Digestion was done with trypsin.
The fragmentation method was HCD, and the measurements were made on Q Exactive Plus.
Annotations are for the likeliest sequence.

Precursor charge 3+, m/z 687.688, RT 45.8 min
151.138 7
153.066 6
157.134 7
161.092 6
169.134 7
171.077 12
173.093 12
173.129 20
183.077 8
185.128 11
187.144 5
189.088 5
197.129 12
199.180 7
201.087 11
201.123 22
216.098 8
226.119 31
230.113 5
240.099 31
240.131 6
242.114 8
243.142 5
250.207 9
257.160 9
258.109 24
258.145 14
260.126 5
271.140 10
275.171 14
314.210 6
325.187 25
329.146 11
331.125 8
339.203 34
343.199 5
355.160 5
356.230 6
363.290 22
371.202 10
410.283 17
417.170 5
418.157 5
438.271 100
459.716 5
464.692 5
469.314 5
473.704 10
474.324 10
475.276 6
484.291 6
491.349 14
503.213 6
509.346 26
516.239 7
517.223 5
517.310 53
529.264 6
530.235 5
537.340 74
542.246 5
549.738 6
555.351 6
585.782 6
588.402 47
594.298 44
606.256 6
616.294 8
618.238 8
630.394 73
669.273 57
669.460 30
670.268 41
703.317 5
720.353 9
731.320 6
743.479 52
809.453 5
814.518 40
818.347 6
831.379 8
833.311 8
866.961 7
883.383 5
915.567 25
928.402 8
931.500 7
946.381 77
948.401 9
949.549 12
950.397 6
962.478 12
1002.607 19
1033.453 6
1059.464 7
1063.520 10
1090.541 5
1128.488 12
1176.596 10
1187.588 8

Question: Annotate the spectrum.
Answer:
173.09,a2
183.08,b2-H2O
201.09,b2
216.10,int. SGA
230.11,a3
240.10,b3-H2O
242.11,int. STA-H2O
257.16,y2-H2O
258.11,b3
258.15,y2-NH3
260.13,int. STA
275.17,y2
329.15,b4
331.13,int. SGAD
464.69,b10-H2O++
469.31,int. ILK(+114.04)
484.29,int. LK(+114.04)Q
517.31,y3
530.24,b11++
630.39,y4
743.48,y5
809.45,y14++
814.52,y6
866.96,y15++
915.57,y7
946.38,b10
1002.61,y8
1059.46,b11
1128.49,b12-H2O

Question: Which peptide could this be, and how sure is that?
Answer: {"(+42.01)-ASGADSKGDDLSTAILK(+114.04)QK": "99%"}
Likely interfering peptide: TSPQELSEELSR (2+, m/z 688.34): b2 189.09, y6 720.35, y8 962.48, y9 1090.54, y10 1187.59